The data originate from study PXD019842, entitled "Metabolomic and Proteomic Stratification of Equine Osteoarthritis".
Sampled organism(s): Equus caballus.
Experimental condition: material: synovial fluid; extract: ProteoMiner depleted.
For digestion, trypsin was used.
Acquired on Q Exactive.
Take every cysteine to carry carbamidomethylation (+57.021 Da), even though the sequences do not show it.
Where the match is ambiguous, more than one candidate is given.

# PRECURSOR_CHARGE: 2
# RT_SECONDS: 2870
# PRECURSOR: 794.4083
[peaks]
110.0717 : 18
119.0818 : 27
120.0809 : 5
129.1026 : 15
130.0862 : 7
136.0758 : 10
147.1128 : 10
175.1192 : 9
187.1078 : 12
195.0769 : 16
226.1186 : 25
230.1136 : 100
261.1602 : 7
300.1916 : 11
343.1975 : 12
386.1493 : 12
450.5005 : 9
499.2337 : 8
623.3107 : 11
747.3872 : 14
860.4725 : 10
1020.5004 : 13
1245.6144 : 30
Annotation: {"y1+": 147.1128, "y7+": 747.3872, "y8+": 860.4725, "y9+": 1020.5004, "y11+": 1245.6144, "y11++": 623.3107, "b2+": 230.1136, "b3+": 343.1975, "y1-H2O+": 129.1026, "y1-NH3+": 130.0862, "int PQ": 226.1186, "int PQC": 386.1493, "int LPQC": 499.2337}
Candidates, best first:
1. TQLPQCIATDELAK: high
Theoretical neutral mass: 1586.7974 Da
Precursor mass error: +2.9 ppm
From protein: Complement factor H (CFH, F7E3H8)
Precursor neutral mass: 1586.802 Da